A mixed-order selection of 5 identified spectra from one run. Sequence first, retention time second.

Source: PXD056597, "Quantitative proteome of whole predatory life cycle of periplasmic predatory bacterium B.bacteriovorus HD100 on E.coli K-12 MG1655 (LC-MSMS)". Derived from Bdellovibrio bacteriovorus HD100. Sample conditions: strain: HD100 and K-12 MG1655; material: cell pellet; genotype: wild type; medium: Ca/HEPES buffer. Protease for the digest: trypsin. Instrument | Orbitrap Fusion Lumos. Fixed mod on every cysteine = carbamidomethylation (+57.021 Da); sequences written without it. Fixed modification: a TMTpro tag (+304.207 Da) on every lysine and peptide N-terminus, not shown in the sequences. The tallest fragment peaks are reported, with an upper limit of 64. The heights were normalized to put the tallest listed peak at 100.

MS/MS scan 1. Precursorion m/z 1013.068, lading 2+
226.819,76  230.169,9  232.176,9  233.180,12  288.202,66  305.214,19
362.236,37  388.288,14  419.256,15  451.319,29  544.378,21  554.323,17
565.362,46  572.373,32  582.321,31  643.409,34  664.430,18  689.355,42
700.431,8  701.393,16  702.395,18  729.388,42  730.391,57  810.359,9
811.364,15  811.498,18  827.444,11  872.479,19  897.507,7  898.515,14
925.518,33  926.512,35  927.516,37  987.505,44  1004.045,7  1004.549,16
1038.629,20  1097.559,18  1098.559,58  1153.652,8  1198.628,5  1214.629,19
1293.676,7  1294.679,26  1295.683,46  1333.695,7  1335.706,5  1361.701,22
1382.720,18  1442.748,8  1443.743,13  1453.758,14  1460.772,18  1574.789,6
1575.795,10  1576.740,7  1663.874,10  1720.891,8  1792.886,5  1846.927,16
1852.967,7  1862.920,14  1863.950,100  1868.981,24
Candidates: {"GPLAGGDDLNFVNK": "99%"}
Annotation: 305.214 = whole tag | 362.236 = b1 | 451.319 = y1 | 544.378 = a3 | 565.362 = y2 | 572.373 = b3 | 643.409 = b4 | 664.430 = y3 | 700.431 = b5 | 811.498 = y4 | 872.479 = b7 | 987.505 = b8 | 1004.549 = precursor-NH3(2+) | 1038.629 = y6 | 1153.652 = y7 | 1214.629 = b10 | 1361.701 = b11 | 1382.720 = y10 | 1442.748 = b12-H2O | 1443.743 = b12-NH3 | 1453.758 = y11 | 1460.772 = b12
Probably co-isolated: GGYFPVPPVDSAQDIR, charge 2, m/z 1011.53; its peaks: 288.202 = y2 | 419.256 = b2 | 582.321 = b3 | 689.355 = y6 | 729.388 = b4 | 1097.559 = y10 | 1293.676 = y12
RT (min): 74.6

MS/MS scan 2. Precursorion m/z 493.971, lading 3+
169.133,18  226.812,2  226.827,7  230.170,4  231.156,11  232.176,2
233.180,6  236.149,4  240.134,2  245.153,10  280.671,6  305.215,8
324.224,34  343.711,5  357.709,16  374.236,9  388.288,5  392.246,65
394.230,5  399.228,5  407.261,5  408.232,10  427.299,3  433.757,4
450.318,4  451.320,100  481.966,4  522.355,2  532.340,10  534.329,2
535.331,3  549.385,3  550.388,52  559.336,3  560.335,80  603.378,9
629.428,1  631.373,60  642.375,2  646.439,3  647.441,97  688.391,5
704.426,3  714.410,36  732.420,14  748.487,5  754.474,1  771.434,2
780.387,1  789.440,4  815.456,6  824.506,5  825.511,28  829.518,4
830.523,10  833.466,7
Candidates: {"SPAATTPVK": "99%"}
Annotation: 240.134 = internal-PAA | 305.215 = whole tag | 324.224 = y3(2+) | 392.246 = b1 | 451.320 = y1 | 532.340 = a3 | 550.388 = y2 | 560.335 = b3 | 603.378 = a4 | 629.428 = y3-H2O | 631.373 = b4 | 647.441 = y3 | 704.426 = a5 | 714.410 = b5-H2O | 732.420 = b5 | 748.487 = y4 | 815.456 = b6-H2O | 833.466 = b6
RT (min): 45.0

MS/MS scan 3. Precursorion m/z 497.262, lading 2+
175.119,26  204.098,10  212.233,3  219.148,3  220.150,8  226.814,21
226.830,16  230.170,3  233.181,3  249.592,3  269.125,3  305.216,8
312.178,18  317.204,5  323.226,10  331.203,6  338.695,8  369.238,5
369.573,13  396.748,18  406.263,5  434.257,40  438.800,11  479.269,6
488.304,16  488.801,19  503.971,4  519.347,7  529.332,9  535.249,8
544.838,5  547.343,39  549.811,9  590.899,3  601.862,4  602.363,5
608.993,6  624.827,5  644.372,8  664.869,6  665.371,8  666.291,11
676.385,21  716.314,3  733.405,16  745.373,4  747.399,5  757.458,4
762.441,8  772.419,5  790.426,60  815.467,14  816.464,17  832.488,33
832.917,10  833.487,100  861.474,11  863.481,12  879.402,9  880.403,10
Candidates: {"ELEGGAN": "98%"}
Annotation: 204.098 = y2 | 305.216 = whole tag | 406.263 = a1 | 434.257 = b1 | 519.347 = a2 | 529.332 = b2-H2O | 547.343 = b2 | 676.385 = b3 | 733.405 = b4 | 772.419 = b5-H2O | 790.426 = b5 | 861.474 = b6
RT (min): 37.4

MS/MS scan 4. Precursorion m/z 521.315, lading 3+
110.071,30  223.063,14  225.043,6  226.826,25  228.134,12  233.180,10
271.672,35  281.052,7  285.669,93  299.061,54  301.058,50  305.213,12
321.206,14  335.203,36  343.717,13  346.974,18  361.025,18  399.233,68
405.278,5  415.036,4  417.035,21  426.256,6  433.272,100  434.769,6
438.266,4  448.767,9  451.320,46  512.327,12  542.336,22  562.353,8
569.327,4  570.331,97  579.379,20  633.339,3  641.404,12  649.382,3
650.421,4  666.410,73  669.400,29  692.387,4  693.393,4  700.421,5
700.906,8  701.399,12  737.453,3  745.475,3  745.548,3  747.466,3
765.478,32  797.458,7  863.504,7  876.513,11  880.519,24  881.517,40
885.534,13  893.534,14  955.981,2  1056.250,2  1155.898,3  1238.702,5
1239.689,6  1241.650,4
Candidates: {"QHVQVSQK": "99%"}
Annotation: 110.071 = imm H | 228.134 = internal-VQ | 285.669 = b2(2+) | 305.213 = whole tag | 335.203 = b3(2+) | 399.233 = b4(2+) | 405.278 = a1 | 433.272 = b1 | 438.266 = y5-H2O(2+) | 448.767 = b5(2+) | 451.320 = y1 | 542.336 = a2 | 562.353 = y2-NH3 | 570.331 = b2 | 579.379 = y2 | 641.404 = a3 | 649.382 = y3-NH3 | 666.410 = y3 | 669.400 = b3 | 747.466 = y4-H2O | 765.478 = y4 | 797.458 = b4 | 876.513 = y5-NH3 | 893.534 = y5
RT (min): 33.5

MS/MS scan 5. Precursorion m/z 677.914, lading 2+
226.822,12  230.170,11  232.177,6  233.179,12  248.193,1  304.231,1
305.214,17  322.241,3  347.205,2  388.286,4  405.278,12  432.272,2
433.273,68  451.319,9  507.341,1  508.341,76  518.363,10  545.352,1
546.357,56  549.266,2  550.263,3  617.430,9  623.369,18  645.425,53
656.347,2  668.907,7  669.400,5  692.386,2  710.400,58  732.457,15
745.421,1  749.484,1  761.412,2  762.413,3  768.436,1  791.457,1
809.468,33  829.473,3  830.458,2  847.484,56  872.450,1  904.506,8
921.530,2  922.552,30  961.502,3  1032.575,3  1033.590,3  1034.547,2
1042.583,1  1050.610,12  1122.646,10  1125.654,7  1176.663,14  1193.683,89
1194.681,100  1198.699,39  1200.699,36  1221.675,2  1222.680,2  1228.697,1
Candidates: {"QLVSDGK": "99%"}
Annotation: 305.214 = whole tag | 405.278 = a1 | 433.273 = b1 | 451.319 = y1 | 508.341 = y2 | 518.363 = a2 | 546.357 = b2 | 617.430 = a3 | 623.369 = y3 | 645.425 = b3 | 668.907 = precursor-H2O(2+) | 669.400 = precursor-NH3(2+) | 692.386 = y4-H2O | 710.400 = y4 | 732.457 = b4 | 791.457 = y5-H2O | 809.468 = y5 | 829.473 = b5-H2O | 830.458 = b5-NH3 | 847.484 = b5 | 904.506 = b6 | 922.552 = y6
RT (min): 48.0